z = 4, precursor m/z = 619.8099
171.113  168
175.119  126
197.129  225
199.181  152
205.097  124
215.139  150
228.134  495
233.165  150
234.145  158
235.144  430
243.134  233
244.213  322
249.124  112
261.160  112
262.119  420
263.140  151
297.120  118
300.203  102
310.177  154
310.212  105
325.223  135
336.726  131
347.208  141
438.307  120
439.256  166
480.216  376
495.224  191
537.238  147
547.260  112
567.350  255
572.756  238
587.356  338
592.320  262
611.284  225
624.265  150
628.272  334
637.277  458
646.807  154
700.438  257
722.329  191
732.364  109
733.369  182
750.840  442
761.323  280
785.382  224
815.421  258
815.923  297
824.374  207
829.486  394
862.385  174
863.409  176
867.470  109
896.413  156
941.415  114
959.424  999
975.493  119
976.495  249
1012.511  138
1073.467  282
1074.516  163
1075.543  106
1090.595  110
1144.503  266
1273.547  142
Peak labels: 234.145 y2 +SK | 495.224 y4 +TC(+57.02) | 624.265 y5 +E | 761.323 y6 +H | 959.424 y8 +PT | 480.216 y8²⁺ | 1073.467 y9 +N | 537.238 y9²⁺ | 1144.503 y10 +A | 572.756 y10²⁺ | 1273.547 y11 +E | 637.277 y11²⁺ | 722.329 y13²⁺ +GI | 750.840 y14²⁺ +G | 824.374 y15²⁺ +F | 263.140 b2 +YV | 587.356 b5 +KPV | 700.438 b6 +I | 829.486 b7 +E | 1090.595 b10 +FGG | 941.415 y8-H2O | 628.272 y11-H2O²⁺ | 235.144 a2 | 171.113 internal-GI | 197.129 internal-PV | 205.097 internal-FG | 215.139 internal-IE-CO | 228.134 internal-GGI | 243.134 internal-IE | 262.119 internal-FGG | 310.212 internal-PVI | 325.223 internal-VKP | 438.307 internal-KPVI | 439.256 internal-PVIE
Sequence: YVKPVIEFGGIEANPTHETC(+57.02)SK
Certainty: confident, 99%
Formula: C110H170N28O35S
Calculated mass: 2475.2104 Da
Mass error: +0.0 ppm
Share of listed intensity explained: 64%
Backbone bonds with an ion: 15 of 21
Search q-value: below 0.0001
Neutral mass: 2475.210 Da

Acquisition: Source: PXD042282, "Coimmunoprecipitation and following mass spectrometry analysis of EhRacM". The sample material stems from Entamoeba histolytica HM-1:IMSS. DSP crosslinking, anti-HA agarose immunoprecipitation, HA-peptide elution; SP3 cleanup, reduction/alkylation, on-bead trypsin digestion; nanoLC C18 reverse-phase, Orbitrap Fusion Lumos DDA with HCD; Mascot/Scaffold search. Sample details: strain: HM-1:IMSS; material: trophozoites; genotype: HA-EhRacM overexpression; treatment: DSP crosslinking; medium: BIS medium; extract: anti-HA co-immunoprecipitation eluate. Peptides were generated by digestion with trypsin. MS used: Orbitrap Fusion Lumos.